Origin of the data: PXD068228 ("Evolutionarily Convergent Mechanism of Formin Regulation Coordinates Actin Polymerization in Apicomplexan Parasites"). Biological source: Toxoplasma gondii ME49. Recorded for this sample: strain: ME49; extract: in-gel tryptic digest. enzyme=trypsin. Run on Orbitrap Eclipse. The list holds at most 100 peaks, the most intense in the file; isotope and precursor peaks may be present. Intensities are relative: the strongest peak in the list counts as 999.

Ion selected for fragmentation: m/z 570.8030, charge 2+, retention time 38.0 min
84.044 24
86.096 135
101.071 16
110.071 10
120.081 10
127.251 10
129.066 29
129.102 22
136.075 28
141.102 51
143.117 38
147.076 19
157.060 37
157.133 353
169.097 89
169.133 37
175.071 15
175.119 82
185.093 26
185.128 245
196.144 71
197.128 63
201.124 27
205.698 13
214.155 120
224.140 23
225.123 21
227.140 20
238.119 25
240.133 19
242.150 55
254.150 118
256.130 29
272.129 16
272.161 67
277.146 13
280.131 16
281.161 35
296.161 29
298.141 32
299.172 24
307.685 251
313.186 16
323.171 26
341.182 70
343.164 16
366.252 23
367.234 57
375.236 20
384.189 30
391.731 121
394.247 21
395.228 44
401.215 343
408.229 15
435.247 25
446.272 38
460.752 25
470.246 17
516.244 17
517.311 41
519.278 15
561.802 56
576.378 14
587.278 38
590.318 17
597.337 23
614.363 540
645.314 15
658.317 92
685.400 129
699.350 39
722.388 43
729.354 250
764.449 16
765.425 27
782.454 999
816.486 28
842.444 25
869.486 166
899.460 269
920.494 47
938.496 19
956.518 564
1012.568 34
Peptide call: QIGIAAADPER, probability 0.99
Matched intensity: 26%
Bond coverage: 8 of 10
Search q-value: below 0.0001
Source protein: Hydrolase, NUDIX family protein (TGME49_227450, S8GFM7)
Taxon: Toxoplasma gondii
Order taken from the database: Q1-I2, P9-E10
Assignments:
84.04,imm. E-H2O
86.10,imm. L/I
101.07,a1
175.12,y1
214.16,a2
224.14,b2-H2O
225.12,b2-NH3
242.15,b2
281.16,b3-H2O
299.17,b3
313.19,int. GIAA
384.19,y3-NH3
394.25,b4-H2O
395.23,b4-NH3
401.22,y3
516.24,y4
561.80,precursor-H2O++
587.28,y5
658.32,y6
722.39,b8-H2O
729.35,y7
842.44,y8
899.46,y9
Probable co-eluting peptide: ALSSPAPAASLR [z=2] - b2 185.13, b3 272.16, y3 375.24, y4 446.27, y5 517.31, y6 614.36, y7 685.40, y8 782.45, y9 869.49, y10 956.52